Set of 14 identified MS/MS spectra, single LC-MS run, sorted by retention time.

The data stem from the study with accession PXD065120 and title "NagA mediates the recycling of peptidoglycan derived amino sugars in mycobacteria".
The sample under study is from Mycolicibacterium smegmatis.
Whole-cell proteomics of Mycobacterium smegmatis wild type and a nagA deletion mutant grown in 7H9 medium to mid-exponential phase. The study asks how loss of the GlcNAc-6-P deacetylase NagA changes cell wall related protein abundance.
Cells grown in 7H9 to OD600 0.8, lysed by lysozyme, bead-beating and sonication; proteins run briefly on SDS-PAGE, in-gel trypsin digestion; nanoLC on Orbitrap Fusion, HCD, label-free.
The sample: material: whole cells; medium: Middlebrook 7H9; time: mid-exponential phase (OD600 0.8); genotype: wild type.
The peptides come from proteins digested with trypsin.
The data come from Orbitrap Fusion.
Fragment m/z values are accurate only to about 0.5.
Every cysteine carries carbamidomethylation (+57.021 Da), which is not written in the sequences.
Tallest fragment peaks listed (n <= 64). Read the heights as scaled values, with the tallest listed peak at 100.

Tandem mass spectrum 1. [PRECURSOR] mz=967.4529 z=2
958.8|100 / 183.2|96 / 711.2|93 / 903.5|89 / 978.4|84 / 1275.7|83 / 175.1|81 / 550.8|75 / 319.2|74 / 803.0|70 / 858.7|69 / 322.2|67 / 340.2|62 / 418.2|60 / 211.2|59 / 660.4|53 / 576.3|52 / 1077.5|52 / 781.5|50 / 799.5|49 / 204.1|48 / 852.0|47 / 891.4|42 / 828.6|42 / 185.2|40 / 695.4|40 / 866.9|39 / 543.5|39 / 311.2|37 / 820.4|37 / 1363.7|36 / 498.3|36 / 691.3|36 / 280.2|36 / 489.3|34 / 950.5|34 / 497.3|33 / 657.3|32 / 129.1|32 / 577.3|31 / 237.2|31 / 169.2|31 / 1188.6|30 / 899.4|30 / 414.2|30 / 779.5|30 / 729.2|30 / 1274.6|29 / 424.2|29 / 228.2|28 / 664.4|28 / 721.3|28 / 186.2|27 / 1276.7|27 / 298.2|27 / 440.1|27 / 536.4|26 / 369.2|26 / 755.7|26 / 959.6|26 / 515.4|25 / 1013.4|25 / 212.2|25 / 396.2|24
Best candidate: GSSPIEGTQVSAEDSAVDGK
Chance of being right: 0.99
Mods: none | Calculated monoisotopic mass: 1932.8912 Da | Error: +0.0 ppm
Interpreted peaks:
y1-H2O 129.1
a3 or y2 204.1
b4-H2O 311.2
y3 319.2
y4 418.2
b5-H2O 424.2
y5 489.3
y6 576.3
y7 691.3
b8 729.2
y8 820.4
y17^2+ 852.0
y9 891.4
precursor-H2O^2+ 958.8
y10 978.4
y11 1077.5
y14 1363.7

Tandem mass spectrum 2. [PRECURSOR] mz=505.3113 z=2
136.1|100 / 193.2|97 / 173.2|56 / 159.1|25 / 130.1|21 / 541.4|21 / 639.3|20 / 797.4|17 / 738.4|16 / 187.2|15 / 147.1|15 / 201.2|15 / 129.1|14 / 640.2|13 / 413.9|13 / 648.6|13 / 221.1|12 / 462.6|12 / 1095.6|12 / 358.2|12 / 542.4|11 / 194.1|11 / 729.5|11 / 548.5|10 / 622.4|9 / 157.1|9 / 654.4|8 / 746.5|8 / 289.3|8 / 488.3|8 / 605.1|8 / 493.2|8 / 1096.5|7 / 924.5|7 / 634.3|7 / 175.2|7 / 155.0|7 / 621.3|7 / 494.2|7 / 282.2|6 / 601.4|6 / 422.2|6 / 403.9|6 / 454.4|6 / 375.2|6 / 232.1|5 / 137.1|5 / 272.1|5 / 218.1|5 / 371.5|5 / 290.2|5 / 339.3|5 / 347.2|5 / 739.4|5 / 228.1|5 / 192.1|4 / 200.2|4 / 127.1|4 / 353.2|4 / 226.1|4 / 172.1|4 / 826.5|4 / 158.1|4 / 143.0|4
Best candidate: VGAQIGIVPR
Chance of being right: 0.90
Mods: none | Calculated monoisotopic mass: 1008.6080 Da | Error: +0.0 ppm
Interpreted peaks:
a2 129.1
b2 157.1
y1 175.2
a3 200.2
b3 228.1
y2 272.1
b4-NH3 339.3
y3-H2O 353.2
y5 541.4
b7-H2O 621.3
b7-NH3 622.4
b7 639.3
y6 654.4
b8 738.4
b8 isotope 739.4

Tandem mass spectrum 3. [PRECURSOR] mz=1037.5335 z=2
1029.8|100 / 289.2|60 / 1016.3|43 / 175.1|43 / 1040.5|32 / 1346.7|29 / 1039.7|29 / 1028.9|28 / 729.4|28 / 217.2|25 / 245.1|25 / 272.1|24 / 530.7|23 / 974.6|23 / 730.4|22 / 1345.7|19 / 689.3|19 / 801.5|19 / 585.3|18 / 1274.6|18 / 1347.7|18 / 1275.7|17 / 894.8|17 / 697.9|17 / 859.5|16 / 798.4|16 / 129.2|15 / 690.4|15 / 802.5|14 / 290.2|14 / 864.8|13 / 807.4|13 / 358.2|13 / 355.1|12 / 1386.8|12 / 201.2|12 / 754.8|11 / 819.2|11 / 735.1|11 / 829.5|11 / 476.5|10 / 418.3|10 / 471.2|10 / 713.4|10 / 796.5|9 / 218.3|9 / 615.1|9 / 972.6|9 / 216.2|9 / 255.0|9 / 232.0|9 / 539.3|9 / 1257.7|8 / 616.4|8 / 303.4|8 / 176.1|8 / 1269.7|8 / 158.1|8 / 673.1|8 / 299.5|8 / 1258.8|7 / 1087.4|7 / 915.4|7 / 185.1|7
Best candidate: MLISQRPTLSEETVAENR
Chance of being right: 0.90
Mods: none | Calculated monoisotopic mass: 2073.0525 Da | Error: -0.0 ppm
Interpreted peaks:
y1-NH3 158.1
y1 175.1
a2 217.2
b2 245.1
y2-NH3 272.1
y2 289.2
b3 358.2
y3 418.3
y4-H2O 471.2
y12^2+ 673.1
y6 689.3
b6 729.4
a7 798.4
y7-NH3 801.5
y16^2+ 915.4
b9 1040.5
y12 1345.7

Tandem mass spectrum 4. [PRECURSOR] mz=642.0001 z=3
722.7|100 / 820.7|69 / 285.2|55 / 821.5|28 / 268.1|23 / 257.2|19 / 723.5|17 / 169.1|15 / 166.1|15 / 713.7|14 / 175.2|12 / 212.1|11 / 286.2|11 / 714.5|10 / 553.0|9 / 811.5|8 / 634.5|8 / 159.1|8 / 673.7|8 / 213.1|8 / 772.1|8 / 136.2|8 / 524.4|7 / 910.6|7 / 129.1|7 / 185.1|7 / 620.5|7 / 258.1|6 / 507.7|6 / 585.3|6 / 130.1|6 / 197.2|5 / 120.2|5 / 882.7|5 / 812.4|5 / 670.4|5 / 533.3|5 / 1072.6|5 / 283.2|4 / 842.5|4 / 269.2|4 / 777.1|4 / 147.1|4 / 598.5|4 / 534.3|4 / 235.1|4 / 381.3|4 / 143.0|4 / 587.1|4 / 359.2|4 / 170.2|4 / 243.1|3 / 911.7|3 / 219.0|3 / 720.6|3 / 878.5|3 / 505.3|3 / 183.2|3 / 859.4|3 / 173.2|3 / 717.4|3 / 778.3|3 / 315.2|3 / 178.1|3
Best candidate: FHPVPGGMLETAENLRR
Chance of being right: 0.90
Mods: none | Calculated monoisotopic mass: 1922.9785 Da | Error: -0.0 ppm
Interpreted peaks:
y2^2+ 166.1
y1 175.2
a2 257.2
b2-NH3 268.1
b2 285.2
b10^2+ 533.3
y5-NH3 670.4
y13-H2O^2+ or y13-NH3^2+ 713.7
y13^2+ 722.7
y14^2+ 772.1
y15-H2O^2+ 811.5
y15^2+ 820.7
y7-NH3 842.5
y7 859.4

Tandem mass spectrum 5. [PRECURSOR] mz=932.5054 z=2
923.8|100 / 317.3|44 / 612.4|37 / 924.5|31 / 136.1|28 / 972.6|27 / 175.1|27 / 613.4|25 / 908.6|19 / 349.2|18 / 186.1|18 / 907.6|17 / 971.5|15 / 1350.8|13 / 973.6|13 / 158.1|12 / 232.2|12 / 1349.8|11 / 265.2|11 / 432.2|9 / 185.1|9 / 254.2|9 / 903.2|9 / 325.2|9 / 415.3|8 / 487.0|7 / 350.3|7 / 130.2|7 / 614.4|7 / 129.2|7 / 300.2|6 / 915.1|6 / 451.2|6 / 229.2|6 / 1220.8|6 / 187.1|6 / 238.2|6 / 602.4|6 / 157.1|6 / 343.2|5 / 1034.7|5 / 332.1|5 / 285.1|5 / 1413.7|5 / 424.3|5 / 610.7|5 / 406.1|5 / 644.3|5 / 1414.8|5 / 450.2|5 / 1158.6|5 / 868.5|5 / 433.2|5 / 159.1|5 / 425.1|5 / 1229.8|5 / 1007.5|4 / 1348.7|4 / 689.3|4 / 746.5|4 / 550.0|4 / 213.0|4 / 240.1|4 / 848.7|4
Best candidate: RPGPALAGQSVGEVLDAAR
Chance of being right: 0.90
Mods: none | Calculated monoisotopic mass: 1862.9963 Da | Error: -0.0 ppm
Interpreted peaks:
a1 129.2
y1-H2O 157.1
y1-NH3 158.1
y1 175.1
y2-NH3 229.2
b2 254.2
y3-NH3 300.2
y3 317.3
y4-NH3 415.3
y4 432.2
a5 451.2
y6 644.3
a10 907.6
precursor-H2O^2+ 923.8
b11 1034.7
b13 1220.8

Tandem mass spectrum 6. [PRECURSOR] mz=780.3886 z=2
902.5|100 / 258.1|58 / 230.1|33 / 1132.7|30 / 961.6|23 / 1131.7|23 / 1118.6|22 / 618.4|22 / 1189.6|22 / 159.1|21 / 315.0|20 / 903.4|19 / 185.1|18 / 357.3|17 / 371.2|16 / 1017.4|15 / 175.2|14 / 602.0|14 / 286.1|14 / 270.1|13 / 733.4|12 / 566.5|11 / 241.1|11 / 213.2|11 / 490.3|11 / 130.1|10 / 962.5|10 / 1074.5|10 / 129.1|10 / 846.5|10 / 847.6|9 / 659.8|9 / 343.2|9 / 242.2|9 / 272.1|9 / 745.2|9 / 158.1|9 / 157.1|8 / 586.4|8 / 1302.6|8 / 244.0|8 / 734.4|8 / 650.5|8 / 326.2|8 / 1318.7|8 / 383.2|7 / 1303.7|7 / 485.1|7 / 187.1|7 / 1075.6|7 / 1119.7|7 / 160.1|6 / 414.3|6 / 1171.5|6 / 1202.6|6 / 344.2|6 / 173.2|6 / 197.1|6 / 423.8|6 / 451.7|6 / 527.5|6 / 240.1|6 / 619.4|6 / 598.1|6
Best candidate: WALATDPETLESAR
Chance of being right: 0.90
Mods: none | Calculated monoisotopic mass: 1558.7627 Da | Error: -0.1 ppm
Interpreted peaks:
y1-H2O 157.1
y1-NH3 158.1
y1 175.2
a2 230.1
b2-H2O 240.1
b2-NH3 241.1
b2 258.1
a3 343.2
b3 371.2
a4 414.3
y8^2+ 451.7
y11-H2O^2+ 586.4
y8 902.5
y8 isotope 903.4
y9 1017.4
y10 1118.6
y10 isotope 1119.7
y11-H2O 1171.5
y11 1189.6
y12 1302.6
y12 isotope 1303.7

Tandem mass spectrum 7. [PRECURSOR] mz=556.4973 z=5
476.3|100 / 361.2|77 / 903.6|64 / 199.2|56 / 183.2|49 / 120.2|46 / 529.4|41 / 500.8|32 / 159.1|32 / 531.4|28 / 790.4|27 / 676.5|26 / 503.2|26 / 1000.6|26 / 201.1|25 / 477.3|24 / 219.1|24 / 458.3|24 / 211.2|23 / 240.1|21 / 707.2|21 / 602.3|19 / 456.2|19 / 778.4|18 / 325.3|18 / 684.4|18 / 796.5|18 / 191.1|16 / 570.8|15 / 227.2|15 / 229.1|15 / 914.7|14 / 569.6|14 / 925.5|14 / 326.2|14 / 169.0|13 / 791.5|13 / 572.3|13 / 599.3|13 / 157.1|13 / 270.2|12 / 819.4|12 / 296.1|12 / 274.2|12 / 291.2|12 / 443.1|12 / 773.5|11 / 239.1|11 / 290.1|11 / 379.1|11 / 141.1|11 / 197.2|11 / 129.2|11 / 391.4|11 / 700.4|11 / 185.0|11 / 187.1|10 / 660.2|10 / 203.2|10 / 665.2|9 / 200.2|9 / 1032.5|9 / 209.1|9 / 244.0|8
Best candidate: LIDKVFTHWGISHTPAALSDLDSVR
Chance of being right: 0.99
Mods: none | Calculated monoisotopic mass: 2777.4501 Da | Error: +0.0 ppm
Interpreted peaks:
F immonium 120.2
y1-H2O 157.1
W immonium 159.1
a2 199.2
b2-H2O 209.1
b2 227.2
y2 274.2
y3 361.2
y4-H2O 458.3
y4 476.3
y4 isotope 477.3
b9^2+ 570.8
y19^2+ 1032.5

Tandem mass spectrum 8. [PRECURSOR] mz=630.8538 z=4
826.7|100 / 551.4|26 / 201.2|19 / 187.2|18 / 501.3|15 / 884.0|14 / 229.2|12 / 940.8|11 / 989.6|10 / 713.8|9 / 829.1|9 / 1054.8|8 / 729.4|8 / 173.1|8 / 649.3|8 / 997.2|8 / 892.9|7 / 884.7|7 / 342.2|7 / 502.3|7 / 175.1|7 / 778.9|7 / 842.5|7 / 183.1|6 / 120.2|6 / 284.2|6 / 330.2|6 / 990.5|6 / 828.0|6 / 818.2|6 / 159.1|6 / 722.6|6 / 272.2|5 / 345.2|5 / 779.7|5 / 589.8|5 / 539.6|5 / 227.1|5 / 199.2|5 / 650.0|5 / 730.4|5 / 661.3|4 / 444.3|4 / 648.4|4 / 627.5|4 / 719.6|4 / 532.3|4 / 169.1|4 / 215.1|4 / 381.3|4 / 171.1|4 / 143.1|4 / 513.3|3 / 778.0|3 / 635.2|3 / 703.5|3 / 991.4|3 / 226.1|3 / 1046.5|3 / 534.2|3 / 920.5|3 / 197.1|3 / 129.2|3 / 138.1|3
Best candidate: EPSTHTIVVLGRPITAEAFGVVAR
Chance of being right: 0.90
Mods: none | Calculated monoisotopic mass: 2519.3860 Da | Error: +0.0 ppm
Interpreted peaks:
F immonium 120.2
y1 175.1
b2 227.1
y2-NH3 229.2
y3 345.2
y4 444.3
y5 501.3
y5 isotope 502.3
b5-H2O 534.2
b6-H2O 635.2
y6 648.4
y14-NH3^2+ or y14-H2O^2+ 713.8
y14^2+ 722.6
y15^2+ 778.9

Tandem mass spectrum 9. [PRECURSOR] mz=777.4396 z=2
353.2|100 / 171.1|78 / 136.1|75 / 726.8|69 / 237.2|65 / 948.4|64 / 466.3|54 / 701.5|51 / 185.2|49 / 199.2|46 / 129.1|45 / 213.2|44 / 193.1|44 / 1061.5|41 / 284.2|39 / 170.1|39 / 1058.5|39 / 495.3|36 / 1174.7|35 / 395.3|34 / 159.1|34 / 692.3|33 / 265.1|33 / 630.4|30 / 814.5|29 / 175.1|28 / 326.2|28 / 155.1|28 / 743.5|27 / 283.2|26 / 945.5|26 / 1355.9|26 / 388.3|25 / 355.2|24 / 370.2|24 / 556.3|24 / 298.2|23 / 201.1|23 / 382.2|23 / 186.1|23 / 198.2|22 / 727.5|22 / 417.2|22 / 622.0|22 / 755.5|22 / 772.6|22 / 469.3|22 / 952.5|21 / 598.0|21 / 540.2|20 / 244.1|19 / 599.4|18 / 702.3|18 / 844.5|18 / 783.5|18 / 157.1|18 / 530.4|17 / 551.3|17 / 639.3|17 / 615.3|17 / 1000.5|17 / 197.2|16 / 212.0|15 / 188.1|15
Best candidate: TPPTVIMLAGLQGAGK
Chance of being right: 0.90
Mods: none | Calculated monoisotopic mass: 1552.8647 Da | Error: -0.0 ppm
Interpreted peaks:
y1-H2O 129.1
a2 171.1
b2 199.2
y6-NH3 556.3
y7 630.4
y8 701.5
y8 isotope 702.3
y15^2+ 726.8
y9 814.5
y10 945.5
y11 1058.5
y14 1355.9

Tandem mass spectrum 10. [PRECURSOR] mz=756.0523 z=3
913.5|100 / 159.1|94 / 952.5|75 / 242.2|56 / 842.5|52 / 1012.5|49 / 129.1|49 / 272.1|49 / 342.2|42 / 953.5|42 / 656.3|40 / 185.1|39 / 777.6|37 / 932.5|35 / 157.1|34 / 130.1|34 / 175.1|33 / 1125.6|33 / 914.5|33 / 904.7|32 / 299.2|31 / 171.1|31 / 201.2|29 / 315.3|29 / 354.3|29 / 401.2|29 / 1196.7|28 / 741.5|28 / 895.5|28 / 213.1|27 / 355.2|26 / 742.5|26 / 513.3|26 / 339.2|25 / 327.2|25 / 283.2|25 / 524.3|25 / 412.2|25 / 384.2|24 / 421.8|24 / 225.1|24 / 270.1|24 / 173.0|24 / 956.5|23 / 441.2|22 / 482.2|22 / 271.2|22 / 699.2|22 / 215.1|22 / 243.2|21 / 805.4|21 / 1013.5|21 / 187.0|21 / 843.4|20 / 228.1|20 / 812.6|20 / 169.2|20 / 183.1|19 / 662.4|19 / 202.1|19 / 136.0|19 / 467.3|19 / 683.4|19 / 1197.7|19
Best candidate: ASNSVGLGALAEALVAGEGHTEGR
Chance of being right: 0.90
Mods: none | Calculated monoisotopic mass: 2265.1349 Da | Error: +0.1 ppm
Interpreted peaks:
y1-H2O 157.1
b2 159.1
y1 175.1
y2-NH3 215.1
b4-H2O 342.2
y8^2+ 421.8
b5-H2O 441.2
y6 656.3
y14^2+ 699.2
b17^2+ 741.5
y8 842.5
y8 isotope 843.4
y19-H2O^2+ or y9-H2O 895.5
y19^2+ 904.7
y9 913.5
y9 isotope 914.5
y10 1012.5
y10 isotope 1013.5
y11 1125.6
y12 1196.7
y12 isotope 1197.7

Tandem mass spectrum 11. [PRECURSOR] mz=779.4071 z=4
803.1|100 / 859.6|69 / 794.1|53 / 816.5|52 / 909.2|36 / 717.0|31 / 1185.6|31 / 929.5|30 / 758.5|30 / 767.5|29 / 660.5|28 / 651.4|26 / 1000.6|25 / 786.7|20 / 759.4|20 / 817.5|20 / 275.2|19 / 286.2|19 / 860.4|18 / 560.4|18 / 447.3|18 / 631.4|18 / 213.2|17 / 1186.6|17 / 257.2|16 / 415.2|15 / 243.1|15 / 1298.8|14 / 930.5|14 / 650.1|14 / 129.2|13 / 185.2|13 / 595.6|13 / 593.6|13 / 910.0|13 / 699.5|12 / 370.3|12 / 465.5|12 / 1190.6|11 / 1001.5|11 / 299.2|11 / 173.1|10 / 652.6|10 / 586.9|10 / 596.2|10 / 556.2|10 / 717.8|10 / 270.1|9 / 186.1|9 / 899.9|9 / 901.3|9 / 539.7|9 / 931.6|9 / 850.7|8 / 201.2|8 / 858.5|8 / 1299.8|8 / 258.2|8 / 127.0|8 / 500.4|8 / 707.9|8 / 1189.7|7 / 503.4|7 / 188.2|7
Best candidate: GDIEIEGHHTVEDTAIVLGQALGQALGDKK
Chance of being right: 0.99
Mods: none | Calculated monoisotopic mass: 3113.5993 Da | Error: -0.0 ppm
Interpreted peaks:
b2 173.1
y2-H2O 257.2
y2 275.2
b3 286.2
b4 415.2
y4 447.3
y9^2+ 465.5
a5 500.4
y5 560.4
y6 631.4
y13^2+ 650.1
y14^2+ 699.5
b13-H2O^2+ 707.9
b13^2+ 717.0
y7 759.4
b14^2+ 767.5
b15-H2O^2+ 794.1
b15^2+ 803.1
y8 816.5
y8 isotope 817.5
b16^2+ 859.6
b17-H2O^2+ or y18^2+ 899.9
b17^2+ 909.2
y9 929.5
y9 isotope 930.5
y10 1000.6
y10 isotope 1001.5
y12 1185.6
y12 isotope 1186.6
y13 1298.8
y13 isotope 1299.8

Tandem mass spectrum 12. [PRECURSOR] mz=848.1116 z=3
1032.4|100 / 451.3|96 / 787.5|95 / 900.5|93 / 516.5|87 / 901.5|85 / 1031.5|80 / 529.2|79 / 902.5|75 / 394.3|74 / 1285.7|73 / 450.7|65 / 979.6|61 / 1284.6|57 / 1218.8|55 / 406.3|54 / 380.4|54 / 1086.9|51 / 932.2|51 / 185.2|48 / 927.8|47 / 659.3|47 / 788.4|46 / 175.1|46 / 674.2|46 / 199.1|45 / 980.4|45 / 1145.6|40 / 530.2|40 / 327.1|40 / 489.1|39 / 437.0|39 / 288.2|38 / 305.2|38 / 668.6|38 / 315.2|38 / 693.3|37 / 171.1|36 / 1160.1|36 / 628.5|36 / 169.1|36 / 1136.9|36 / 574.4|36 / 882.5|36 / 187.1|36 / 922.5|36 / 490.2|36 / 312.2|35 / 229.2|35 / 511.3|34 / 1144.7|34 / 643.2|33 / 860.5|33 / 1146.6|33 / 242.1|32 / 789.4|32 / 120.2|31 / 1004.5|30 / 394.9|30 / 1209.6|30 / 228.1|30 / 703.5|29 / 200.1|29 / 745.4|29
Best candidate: LADPVAAWPHSIPTLAGADAVAGWR
Chance of being right: 0.90
Mods: none | Calculated monoisotopic mass: 2541.3128 Da | Error: +0.1 ppm
Interpreted peaks:
y1 175.1
b2 185.2
y4 489.1
y13^2+ 643.2
y6 659.3
y17^2+ 860.5
b11 1145.6
b11 isotope 1146.6
y13 1284.6

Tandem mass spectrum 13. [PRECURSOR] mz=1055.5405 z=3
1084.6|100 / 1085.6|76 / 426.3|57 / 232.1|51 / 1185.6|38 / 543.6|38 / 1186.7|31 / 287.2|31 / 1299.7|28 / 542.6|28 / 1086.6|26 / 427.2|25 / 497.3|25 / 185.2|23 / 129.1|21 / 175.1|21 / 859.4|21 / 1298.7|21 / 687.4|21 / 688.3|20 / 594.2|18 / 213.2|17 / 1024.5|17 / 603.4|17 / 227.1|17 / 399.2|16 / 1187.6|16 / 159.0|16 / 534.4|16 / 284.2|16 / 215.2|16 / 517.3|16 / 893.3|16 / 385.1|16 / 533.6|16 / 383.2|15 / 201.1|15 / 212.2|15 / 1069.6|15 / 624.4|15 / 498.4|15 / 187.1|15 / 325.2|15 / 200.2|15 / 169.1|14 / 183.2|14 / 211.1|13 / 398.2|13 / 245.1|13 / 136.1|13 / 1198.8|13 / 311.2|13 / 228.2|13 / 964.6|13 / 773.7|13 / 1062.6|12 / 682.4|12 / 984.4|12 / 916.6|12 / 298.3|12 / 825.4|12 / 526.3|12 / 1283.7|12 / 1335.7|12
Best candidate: TGQPLNALDLVEDAQTTVLTPQGDAVVADGR
Chance of being right: 0.90
Mods: none | Calculated monoisotopic mass: 3163.5997 Da | Error: -0.0 ppm
Interpreted peaks:
b2 159.0
y1 175.1
y2 232.1
b3 287.2
b5 497.3
y5 517.3
b7 682.4
y7 687.4
y9 859.4
y21-H2O^2+ 1062.6
y11 1084.6
y11 isotope 1085.6
y12 1185.6
y12 isotope 1186.7
y13 1298.7

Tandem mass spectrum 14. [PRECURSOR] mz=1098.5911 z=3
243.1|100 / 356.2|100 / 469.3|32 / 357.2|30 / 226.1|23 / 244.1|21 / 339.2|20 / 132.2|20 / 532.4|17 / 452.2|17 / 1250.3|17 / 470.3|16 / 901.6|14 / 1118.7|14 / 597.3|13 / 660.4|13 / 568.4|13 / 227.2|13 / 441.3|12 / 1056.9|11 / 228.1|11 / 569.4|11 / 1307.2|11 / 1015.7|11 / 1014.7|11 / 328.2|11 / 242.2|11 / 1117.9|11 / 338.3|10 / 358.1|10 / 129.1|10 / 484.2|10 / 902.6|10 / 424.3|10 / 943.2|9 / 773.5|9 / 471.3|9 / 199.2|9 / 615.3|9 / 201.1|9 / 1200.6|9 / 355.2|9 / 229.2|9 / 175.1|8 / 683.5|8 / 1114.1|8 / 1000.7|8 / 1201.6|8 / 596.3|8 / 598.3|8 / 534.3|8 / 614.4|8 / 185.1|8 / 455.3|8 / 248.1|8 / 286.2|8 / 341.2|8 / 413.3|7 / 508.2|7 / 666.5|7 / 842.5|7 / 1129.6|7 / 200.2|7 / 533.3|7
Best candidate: NQLLVDLGSELNLGAIDGAAEADLGALKGQVTK
Chance of being right: 0.90
Mods: none | Calculated monoisotopic mass: 3292.7514 Da | Error: +0.0 ppm
Interpreted peaks:
y1-H2O 129.1
b2-NH3 226.1
b2 243.1
y2 248.1
a3 328.2
b3-H2O 338.3
b3-NH3 339.2
b3 356.2
b3 isotope 357.2
a4 441.3
b4-NH3 452.2
b4 469.3
y5 532.4
y5 isotope 533.3
b5 568.4
y6 660.4
b6 683.5
y7 773.5
y9 901.6
y9 isotope 902.6
y20^2+ 943.2
y10 1014.7
y22^2+ 1056.9
y11 1129.6